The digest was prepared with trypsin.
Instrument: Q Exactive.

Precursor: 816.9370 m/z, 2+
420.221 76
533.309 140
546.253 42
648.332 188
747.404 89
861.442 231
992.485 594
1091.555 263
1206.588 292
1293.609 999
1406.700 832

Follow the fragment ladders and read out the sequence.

The precursor appears at m/z 816.9370 with charge 2+; its neutral mass is 1631.859 Da.

y-ion series, C-terminus onward, starting at 19.018 (water plus a proton):
y ion 420.221: +401.203 = a gap of unknown composition
y ion 533.309: +113.088 = L/I
y ion 648.332: +115.023 = D
y ion 747.404: +99.072 = V
y ion 861.442: +114.038 = N
y ion 992.485: +131.043 = M
y ion 1091.555: +99.070 = V
y ion 1206.588: +115.033 = D
y ion 1293.609: +87.021 = S
y ion 1406.700: +113.091 = L/I
Intact peptide (MH+) less the final y ion: 226.17 = perhaps L/I + L/I

Combined: <gap 226.17>LSDVMNVDL<gap 401.203>. These steps give only the mass of each gap. Any L could be I.

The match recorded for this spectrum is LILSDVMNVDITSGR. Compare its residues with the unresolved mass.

- LI: calculated 226.168, observed 226.17
- TSGR: calculated 401.202, observed 401.203
The peptide's calculated mass is 1631.855 Da.

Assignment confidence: secure
Matched peaks:
420.221  y4
533.309  y5
648.332  y6
747.404  y7
861.442  y8
992.485  y9
1091.555  y10
1206.588  y11
1293.609  y12
1406.700  y13